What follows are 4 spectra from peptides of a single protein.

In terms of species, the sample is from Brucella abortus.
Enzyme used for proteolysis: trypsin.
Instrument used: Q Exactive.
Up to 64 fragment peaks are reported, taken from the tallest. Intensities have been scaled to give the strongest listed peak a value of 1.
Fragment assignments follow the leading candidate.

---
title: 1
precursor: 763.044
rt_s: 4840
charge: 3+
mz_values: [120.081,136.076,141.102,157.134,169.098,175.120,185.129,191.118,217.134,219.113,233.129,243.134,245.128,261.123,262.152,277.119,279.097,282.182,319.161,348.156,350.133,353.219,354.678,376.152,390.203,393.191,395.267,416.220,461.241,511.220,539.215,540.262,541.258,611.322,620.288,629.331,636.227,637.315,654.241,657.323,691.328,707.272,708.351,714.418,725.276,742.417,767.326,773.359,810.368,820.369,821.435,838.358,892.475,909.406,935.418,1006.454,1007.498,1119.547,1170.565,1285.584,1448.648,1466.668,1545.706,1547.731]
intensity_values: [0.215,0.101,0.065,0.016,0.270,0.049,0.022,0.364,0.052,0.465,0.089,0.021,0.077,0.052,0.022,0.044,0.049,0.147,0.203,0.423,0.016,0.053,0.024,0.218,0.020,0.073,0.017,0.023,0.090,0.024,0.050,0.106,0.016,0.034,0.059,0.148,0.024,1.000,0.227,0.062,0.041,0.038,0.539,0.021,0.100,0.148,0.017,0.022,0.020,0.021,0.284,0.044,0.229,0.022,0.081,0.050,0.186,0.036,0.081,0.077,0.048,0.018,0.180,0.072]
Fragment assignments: 637.315 y5; 708.351 y6; 219.113 b2; 348.156 b3; 191.118 a2; 821.435 y7; 169.098 internal PA; 892.475 y8; 654.241 internal PYDYD; 376.152 internal PYD; 120.081 immonium F; 319.161 y5++; 1007.498 y9; 1545.706 y13; 629.331 b6; 742.417 b7; 282.182 internal LPA; 540.262 y4; 136.076 immonium Y; 725.276 internal PYDYDA; 461.241 b4; 233.129 internal PY-CO; 1170.565 y10; 1285.584 y11; 245.128 y2-NH3; 393.191 y3; 141.102 internal PA-CO; 657.323 internal PALPYD; 620.288 y5-NH3; 353.219 internal ALAP; 261.123 internal PY; 539.215 internal PYDY; 175.120 y1; 279.097 internal YD; 1448.648 y12; 277.119 internal FE; 691.328 y6-NH3; 611.322 b6-H2O; 354.678 y6++; 773.359 y13++; 185.129 internal AL; 262.152 y2; 714.418 a7; 243.134 internal EL; 390.203 internal FEL; 395.267 internal LPAL; 157.134 internal AL-CO; 350.133 internal YDA
Top hit: AFELPALPYDYDALAPFMSR (prob. 99%)

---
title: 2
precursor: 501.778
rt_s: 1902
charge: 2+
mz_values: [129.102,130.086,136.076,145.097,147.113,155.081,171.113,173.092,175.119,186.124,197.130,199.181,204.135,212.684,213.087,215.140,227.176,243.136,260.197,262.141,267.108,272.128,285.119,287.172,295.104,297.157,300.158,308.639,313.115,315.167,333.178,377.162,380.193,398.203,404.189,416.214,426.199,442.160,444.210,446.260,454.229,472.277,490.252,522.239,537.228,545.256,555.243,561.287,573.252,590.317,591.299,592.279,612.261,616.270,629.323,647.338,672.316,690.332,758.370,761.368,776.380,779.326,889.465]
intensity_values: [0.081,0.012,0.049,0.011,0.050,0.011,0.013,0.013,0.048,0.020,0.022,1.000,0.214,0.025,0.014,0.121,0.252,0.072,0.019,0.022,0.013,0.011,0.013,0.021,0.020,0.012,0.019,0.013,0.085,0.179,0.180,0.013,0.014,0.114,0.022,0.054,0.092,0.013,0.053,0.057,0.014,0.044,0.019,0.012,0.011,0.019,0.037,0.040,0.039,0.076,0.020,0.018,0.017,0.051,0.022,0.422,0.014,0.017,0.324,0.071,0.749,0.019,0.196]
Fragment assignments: 199.181 a2; 776.380 y8; 647.338 y7; 758.370 y8-H2O; 227.176 b2; 204.135 y2; 889.465 y9; 333.178 y3; 315.167 y3-H2O; 129.102 y1-H2O; 590.317 y6; 446.260 y4; 147.113 y1; 629.323 y7-H2O; 186.124 y2-H2O; 300.158 internal LEG; 171.113 internal GL; 130.086 y1-NH3
Top hit: LLEGSGLEGK (prob. 99%)
Likely also present: ELAEALDDK, charge 2, m/z 502.25; its peaks: 243.136 b2; 262.141 y2; 490.252 y4; 561.287 y5; 690.332 y6; 761.368 y7

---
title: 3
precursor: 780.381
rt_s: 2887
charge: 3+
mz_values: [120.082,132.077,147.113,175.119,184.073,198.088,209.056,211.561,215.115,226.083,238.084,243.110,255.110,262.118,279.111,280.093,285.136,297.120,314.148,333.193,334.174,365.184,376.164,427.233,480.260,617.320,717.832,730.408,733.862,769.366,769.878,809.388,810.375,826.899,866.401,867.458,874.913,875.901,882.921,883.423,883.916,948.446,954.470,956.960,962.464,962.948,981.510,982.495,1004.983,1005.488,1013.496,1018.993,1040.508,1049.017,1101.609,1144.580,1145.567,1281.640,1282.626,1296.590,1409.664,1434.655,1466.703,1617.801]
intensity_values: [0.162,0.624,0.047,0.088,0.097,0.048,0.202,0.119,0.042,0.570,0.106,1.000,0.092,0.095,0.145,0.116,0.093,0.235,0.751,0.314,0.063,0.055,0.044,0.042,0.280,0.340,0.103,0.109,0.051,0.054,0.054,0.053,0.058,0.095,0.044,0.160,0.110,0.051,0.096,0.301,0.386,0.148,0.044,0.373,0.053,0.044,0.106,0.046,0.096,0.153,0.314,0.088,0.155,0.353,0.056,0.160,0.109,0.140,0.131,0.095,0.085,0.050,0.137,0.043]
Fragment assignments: 243.110 b2; 314.148 b3; 226.083 b2-NH3; 956.960 y15++; 1049.017 y17++; 617.320 y4; 1013.496 y16++; 333.193 y2; 883.423 y14++; 480.260 y3; 297.120 b3-NH3; 120.082 immonium F; 1144.580 y8; 867.458 y6; 1040.508 b10-H2O; 1005.488 y16-NH3++ M+1; 948.446 y15-NH3++; 1281.640 y9; 1466.703 y11; 874.913 y14-NH3++; 730.408 y5; 981.510 y7; 1004.983 y16-NH3++; 262.118 internal FN; 285.136 internal HF; 1409.664 y10; 769.366 y12++; 733.862 y11++; 147.113 y1; 376.164 internal FNN; 427.233 b4; 215.115 a2
Top hit: NQALFNNAGQHYNHIHFWK (prob. 99%)

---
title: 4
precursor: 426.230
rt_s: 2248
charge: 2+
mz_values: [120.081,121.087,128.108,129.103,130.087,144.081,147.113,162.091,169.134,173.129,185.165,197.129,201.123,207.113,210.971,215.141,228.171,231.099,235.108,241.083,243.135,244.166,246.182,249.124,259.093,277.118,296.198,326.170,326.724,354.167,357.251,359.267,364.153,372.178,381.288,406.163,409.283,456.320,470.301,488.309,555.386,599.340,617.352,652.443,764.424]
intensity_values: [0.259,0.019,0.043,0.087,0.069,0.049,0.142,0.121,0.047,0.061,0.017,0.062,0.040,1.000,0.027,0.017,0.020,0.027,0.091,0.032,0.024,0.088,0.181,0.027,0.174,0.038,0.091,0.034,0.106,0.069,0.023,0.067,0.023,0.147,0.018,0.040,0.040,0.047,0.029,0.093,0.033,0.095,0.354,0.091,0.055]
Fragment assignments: 207.113 a2; 617.352 y5; 120.081 immonium F; 246.182 y2; 259.093 internal EE; 372.178 internal EEI; 147.113 y1; 599.340 y5-H2O; 488.309 y4; 235.108 b2; 129.103 y1-H2O; 130.087 y1-NH3; 354.167 internal EEI-H2O; 359.267 y3; 764.424 y6; 406.163 internal FEE; 277.118 internal FE; 241.083 internal EE-H2O; 470.301 y4-H2O; 231.099 internal EE-CO; 249.124 internal FE-CO; 243.135 internal EI; 364.153 b3; 228.171 y2-H2O; 215.141 internal EI-CO
Top hit: SFEEIVK (prob. 99%)
Likely also present: VTPVVLPK, charge 2, m/z 426.78; its peaks: 201.123 b2; 244.166 y2; 357.251 y3; 456.320 y4; 555.386 y5; 652.443 y6

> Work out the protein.
Superoxide dismutase (BruAb1_0588, Q57EG8).

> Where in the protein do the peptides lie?
AFELPALPYDYDALAPFMSR (2-21), LLEGSGLEGK (42-51), SFEEIVK (52-58), NQALFNNAGQHYNHIHFWK (64-82).

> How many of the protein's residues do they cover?
covered=56; length=199 residues; coverage=28%